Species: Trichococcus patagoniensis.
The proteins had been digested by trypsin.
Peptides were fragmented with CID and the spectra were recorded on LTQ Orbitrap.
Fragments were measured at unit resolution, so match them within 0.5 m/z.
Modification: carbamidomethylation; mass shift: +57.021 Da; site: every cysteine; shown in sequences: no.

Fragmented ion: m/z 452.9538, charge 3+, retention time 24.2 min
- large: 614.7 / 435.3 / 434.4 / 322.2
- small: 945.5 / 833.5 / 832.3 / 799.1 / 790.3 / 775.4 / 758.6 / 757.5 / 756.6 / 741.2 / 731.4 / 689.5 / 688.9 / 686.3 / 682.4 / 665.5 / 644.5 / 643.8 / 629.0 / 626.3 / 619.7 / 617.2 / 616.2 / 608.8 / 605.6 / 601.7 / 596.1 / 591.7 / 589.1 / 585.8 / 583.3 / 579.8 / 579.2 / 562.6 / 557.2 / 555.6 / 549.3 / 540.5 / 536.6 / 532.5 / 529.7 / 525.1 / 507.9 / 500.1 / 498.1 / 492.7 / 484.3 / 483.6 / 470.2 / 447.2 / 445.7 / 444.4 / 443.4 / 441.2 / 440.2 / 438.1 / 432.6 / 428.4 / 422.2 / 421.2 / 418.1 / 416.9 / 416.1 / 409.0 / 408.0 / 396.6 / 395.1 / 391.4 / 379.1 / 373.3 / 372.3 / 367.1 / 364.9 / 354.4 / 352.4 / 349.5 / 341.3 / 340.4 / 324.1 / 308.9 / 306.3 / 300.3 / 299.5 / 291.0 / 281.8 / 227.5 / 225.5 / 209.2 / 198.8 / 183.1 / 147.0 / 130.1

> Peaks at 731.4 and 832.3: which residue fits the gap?
The gap amounts to 100.9; the matching residue is threonine (T) at residue mass 101.0.

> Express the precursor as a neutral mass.
Applying (m/z − 1.00728) × 3 yields 1355.840 Da.

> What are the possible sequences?
1. KAVLITDKDLIK, firm

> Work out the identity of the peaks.
147.0 is y1, 373.3 is y3, 616.2 is y5, 731.4 is y6, 832.3 is y7, 416.9 is y7++, 529.7 is y9++, 579.2 is y10++, 614.7 is y11++, 741.2 is b7, 435.3 is b8++, 492.7 is b9++, 617.2 is y5 M+1, 833.5 is y7 M+1

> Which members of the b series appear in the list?
b7, b8 and b9.